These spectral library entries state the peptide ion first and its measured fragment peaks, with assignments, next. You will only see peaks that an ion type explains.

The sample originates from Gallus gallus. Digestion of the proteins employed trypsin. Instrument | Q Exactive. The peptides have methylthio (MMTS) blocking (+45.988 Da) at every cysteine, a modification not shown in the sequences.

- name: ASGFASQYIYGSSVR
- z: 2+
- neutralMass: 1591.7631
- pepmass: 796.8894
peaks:
120.081=55 = F immonium,
136.074=21 = Y immonium,
159.078=13 = b2,
175.117=26 = y1,
177.102=18 = int GF-CO,
198.090=33 = b3-H2O,
205.098=11 = int GF,
276.136=8 = int GFA,
292.129=17 = int QY,
335.171=33 = a4,
345.157=9 = b4-H2O,
363.168=21 = b4,
406.208=8 = a5,
416.194=6 = b5-H2O,
434.204=10 = b5,
448.252=8 = y4,
505.273=43 = y5,
651.305=6 = y6-NH3,
668.336=71 = y6,
781.420=57 = y7,
944.483=83 = y8,
1072.542=44 = y9,
1142.557=10 = y10-NH3,
1159.574=100 = y10,
1212.594=8 = y11-H2O,
1230.613=72 = y11
$$$$
Match confidence: very strong

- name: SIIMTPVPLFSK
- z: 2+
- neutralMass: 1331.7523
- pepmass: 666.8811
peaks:
104.053=8 = M immonium,
120.081=32 = F immonium,
147.113=21 = y1,
173.125=92 = a2,
201.120=82 = b2,
314.208=35 = b3,
346.180=8 = int IMT,
381.213=14 = y3,
501.277=7 = y9-H2O++,
591.350=100 = y5,
787.472=46 = y7,
888.516=25 = y8,
1019.555=22 = y9
$$$$
Match confidence: very strong

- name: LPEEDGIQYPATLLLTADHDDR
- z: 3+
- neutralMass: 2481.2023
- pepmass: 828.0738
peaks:
110.071=14 = H immonium,
136.076=84 = Y immonium,
175.119=41 = y1,
211.141=14 = b2,
252.134=49 = int PAT-H2O,
270.145=24 = int PAT,
290.143=49 = y2,
356.145=21 = int PEE,
415.177=17 = y7++,
542.232=58 = y4,
657.271=26 = y5,
719.373=29 = y13++,
728.294=44 = y6,
754.363=18 = b7,
800.898=10 = y14++,
856.417=12 = y15-NH3++,
882.416=43 = b8,
942.428=100 = y8,
1027.469=11 = b9-H2O,
1045.484=74 = b9,
1055.511=61 = y9,
1168.596=25 = y10,
1269.623=22 = y11,
1296.599=26 = b12-H2O,
1314.616=13 = b12,
1437.729=63 = y13
$$$$
Match confidence: very strong

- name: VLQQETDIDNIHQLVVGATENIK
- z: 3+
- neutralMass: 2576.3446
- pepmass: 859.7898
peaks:
101.071=71 = Q immonium,
110.072=100 = H immonium,
147.110=33 = y1,
480.221=25 = int DNIH,
732.389=46 = y7,
825.940=23 = y15++,
831.459=41 = y8,
882.476=19 = y16++,
939.994=21 = y17++,
990.521=41 = y18++,
1055.039=43 = y19++,
1110.564=46 = y20-NH3++,
1119.057=29 = y20++,
1171.664=22 = y11,
1174.576=34 = y21-NH3++,
1308.725=29 = y12
$$$$
Match confidence: very strong